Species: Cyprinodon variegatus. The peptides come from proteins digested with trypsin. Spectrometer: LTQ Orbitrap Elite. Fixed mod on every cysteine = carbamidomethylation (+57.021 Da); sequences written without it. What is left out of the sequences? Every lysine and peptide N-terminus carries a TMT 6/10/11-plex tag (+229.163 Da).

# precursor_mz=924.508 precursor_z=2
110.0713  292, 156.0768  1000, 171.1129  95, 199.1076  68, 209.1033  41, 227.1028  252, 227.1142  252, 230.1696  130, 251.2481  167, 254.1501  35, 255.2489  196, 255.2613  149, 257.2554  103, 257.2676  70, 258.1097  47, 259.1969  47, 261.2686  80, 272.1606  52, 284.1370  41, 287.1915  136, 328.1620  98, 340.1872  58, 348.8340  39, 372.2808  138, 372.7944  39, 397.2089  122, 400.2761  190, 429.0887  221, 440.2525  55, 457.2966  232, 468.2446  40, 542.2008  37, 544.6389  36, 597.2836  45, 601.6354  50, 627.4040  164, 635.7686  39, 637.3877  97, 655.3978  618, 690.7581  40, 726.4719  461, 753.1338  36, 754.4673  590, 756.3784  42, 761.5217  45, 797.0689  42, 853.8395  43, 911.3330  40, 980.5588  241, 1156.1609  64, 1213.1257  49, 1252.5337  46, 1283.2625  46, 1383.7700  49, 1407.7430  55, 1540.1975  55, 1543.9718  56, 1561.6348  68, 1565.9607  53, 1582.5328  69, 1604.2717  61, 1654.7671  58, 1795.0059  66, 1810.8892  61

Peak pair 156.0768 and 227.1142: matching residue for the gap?
Between the peaks lies a gap of 71.0374, matching alanine (A), for which the residue mass is 71.0371.

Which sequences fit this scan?
1. GLGPTVPELGAEGLTAH (very high)

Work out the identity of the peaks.
156.0768 [y1], 655.3978 [b5], 754.4673 [b6], 726.4719 [a6], 110.0713 [imm H], 227.1028 [int. PE], 227.1142 [y2], 980.5588 [b8], 457.2966 [b3], 400.2761 [b2], 627.4040 [a5], 372.2808 [a2], 287.1915 [b1], 230.1696 [cleaved tag], 397.2089 [int. PELG], 328.1620 [y3], 637.3877 [b5-H2O], 171.1129 [int. LG], 199.1076 [int. PT], 340.1872 [int. PEL], 272.1606 [int. GLT], 258.1097 [int. GAE], 259.1969 [a1], 597.2836 [int. PELGAE], 209.1033 [y2-H2O], 468.2446 [int. PELGA], 254.1501 [int. GLT-H2O]

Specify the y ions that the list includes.
y1, y2 and y3.